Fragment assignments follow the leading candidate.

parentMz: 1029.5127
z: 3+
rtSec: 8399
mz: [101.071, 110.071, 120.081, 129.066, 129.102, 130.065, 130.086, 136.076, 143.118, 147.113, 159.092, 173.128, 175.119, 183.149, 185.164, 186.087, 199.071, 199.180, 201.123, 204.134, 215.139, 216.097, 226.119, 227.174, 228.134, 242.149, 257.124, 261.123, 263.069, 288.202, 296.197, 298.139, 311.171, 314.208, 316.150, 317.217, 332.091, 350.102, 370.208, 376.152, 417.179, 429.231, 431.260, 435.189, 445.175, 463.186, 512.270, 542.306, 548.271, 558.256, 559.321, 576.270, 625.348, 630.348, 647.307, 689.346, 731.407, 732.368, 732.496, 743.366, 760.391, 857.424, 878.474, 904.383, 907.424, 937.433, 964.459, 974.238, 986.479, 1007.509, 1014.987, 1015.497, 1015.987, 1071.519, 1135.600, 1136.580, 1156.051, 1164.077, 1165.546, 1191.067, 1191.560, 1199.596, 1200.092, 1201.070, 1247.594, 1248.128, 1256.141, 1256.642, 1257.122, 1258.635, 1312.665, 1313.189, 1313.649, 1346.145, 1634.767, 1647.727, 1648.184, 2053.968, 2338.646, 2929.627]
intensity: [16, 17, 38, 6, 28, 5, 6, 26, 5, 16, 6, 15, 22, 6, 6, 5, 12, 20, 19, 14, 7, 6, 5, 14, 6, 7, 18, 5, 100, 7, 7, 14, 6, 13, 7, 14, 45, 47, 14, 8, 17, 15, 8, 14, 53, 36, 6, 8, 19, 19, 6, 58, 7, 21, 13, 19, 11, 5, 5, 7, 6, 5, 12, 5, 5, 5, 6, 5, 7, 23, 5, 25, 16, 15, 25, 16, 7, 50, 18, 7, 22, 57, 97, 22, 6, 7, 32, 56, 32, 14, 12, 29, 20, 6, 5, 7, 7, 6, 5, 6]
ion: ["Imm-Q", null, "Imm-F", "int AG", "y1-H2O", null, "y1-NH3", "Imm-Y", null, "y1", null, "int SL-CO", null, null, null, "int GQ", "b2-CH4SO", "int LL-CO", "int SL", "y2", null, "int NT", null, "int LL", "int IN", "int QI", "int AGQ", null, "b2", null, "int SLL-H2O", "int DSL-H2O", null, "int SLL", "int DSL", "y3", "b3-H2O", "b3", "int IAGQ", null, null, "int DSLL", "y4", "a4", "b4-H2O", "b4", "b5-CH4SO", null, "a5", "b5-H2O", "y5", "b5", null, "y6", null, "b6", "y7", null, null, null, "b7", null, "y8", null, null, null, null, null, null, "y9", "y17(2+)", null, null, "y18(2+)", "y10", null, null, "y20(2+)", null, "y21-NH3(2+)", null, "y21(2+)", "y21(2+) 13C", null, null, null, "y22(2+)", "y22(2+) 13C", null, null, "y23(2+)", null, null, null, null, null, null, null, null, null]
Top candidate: M(+15.99)DSLLIAGQINTYC(+57.02)QNIKEFTAQNLGK
Probability: 99%
Mods: oxidation on M1 and carbamidomethylation on C14 | Calculated monoisotopic mass: 3085.5213 Da | Error: -1.6 ppm | Explained intensity: 72% | Bond coverage: 18 of 26 | Protein: Eukaryotic translation initiation factor 3 subunit H (EIF3H, O15372) | Protein's organism: Homo sapiens

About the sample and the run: Sampled organism(s): Homo sapiens. Conditions of this sample: strain: primary erythroid progenitor (CFU-E) cells; material: whole cell lysate; clinical group: healthy donor; treatment: unstimulated, growth factor deprived; method: label-free LC-MS/MS, Q Exactive. Protease: trypsin. Fragmentation: HCD.